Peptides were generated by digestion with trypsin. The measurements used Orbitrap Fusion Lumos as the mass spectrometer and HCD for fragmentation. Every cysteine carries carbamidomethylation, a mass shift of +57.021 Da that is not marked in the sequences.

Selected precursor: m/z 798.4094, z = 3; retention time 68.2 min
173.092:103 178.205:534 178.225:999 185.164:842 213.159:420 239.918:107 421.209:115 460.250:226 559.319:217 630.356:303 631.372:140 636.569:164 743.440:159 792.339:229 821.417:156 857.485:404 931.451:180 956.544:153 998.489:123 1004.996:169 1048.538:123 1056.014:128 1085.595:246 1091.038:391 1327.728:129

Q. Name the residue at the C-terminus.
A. Lysine, symbol K.

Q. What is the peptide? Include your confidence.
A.
- VIATFTCSGEK(gg)EVNLAVQNAK, probability 0.99

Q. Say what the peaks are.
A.
173.092,internal-AT
185.164,a2
213.159,b2
421.209,internal-ATFT
460.250,y4
559.319,y5
630.356,y6
743.440,y7
857.485,y8
931.451,y16 2+
956.544,y9
1004.996,y17 2+
1085.595,y10
1091.038,y19 2+
1327.728,y11

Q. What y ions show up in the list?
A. y4, y5, y6, y7, y8, y9, y10, y11, y16, y17 and y19.